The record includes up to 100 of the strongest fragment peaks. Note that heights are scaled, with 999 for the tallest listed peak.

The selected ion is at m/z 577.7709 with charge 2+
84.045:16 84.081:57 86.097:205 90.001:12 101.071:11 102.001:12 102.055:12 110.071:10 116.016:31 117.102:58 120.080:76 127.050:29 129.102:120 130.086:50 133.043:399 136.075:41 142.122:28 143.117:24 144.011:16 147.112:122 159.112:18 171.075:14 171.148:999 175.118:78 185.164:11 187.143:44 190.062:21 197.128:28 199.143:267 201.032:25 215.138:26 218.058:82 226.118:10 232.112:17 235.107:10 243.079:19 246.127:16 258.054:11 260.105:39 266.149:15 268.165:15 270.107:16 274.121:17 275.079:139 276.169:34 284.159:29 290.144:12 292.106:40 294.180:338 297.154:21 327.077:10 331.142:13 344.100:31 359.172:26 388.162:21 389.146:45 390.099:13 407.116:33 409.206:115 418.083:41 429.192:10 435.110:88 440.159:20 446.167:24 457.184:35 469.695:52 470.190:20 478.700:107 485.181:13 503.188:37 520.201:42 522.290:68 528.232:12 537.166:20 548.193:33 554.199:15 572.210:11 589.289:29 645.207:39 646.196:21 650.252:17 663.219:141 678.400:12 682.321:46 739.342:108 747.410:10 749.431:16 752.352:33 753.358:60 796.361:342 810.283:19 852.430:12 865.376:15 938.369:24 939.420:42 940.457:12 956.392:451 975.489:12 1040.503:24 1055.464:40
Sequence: VVC(cam)GGC(cam)LDFK (high, 99%)
Molecular formula: C49H79N13O15S2
Calculated monoisotopic mass: 1153.5260 Da
Bond coverage: 9 of 9
Taxon: Phaeodactylum tricornutum
Precursor neutral mass: 1153.527 Da
Peak annotations:
84.08 → imm(K-NH3)
86.10 → imm(L/I)
120.08 → imm(F)
129.10 → y1-H2O
130.09 → y1-NH3
133.04 → imm(C(cam))
147.11 → y1
171.15 → a2
190.06 → int(C(cam)G-CO)
199.14 → b2
218.06 → int(C(cam)G)
232.11 → int(VC(cam)-CO)
246.13 → int(C(cam)L-CO)
260.11 → int(VC(cam))
274.12 → int(C(cam)L)
275.08 → int(C(cam)GG)
276.17 → y2-H2O
294.18 → y2
331.14 → int(GC(cam)L)
359.17 → b3
388.16 → int(GGC(cam)L)
389.15 → int(C(cam)LD)
409.21 → y3
435.11 → int(C(cam)GGC(cam))
446.17 → int(GC(cam)LD)
469.70 → y8-H2O^2+
470.19 → y8-NH3^2+
478.70 → y8^2+
522.29 → y4
528.23 → y9^2+
682.32 → y5
739.34 → y6
796.36 → y7
956.39 → y8
1055.46 → y9

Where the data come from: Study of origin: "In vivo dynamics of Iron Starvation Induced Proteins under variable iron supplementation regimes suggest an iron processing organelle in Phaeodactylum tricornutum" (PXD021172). Species of origin: Phaeodactylum tricornutum. Recorded for this sample: material: cells. Protein cleavage by trypsin. For these measurements the instrument was Q Exactive Plus.